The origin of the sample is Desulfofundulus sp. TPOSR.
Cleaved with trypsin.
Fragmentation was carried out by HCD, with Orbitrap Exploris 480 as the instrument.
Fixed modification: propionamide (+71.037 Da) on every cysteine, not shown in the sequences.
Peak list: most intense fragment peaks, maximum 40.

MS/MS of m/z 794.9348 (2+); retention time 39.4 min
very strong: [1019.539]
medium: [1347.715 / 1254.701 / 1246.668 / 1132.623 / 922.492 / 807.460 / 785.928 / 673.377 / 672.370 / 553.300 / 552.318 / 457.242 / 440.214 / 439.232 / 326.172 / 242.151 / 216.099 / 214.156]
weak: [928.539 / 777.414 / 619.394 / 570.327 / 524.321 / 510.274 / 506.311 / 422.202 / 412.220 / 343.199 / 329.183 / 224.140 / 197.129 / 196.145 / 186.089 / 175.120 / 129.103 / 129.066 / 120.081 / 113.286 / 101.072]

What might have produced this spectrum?
QITNLPDGMIFIAR
Est. probability: 99%
Next best: none

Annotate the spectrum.
- 1019.54: y9
- 1347.72: y12
- 214.16: a2
- 807.46: y7
- 785.93: precursor-H2O++
- 553.30: b5-NH3
- 216.10: internal-TN
- 1246.67: y11
- 242.15: b2
- 1132.62: y10
- 440.21: b4-NH3
- 326.17: b3-NH3
- 552.32: b5-H2O
- 457.24: b4
- 439.23: b4-H2O
- 922.49: y8
- 329.18: internal-ITN
- 510.27: y9++
- 570.33: b5
- 506.31: y4
- 120.08: Imm-F
- 343.20: b3
- 224.14: b2-H2O
- 619.39: y5
- 175.12: y1
- 101.07: a1

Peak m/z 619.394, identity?
The peak at m/z 619.394 belongs to y5, i.e. the last 5 residues (IFIAR), charge 1+.

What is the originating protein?
Acetoin utilization protein AcuA (SAMN02745219_02947, A0A1M6KQP6, Desulfofundulus thermosubterraneus), residues 54 to 67.

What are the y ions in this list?
y1, y4, y5, y7, y8, y9, y10, y11 and y12.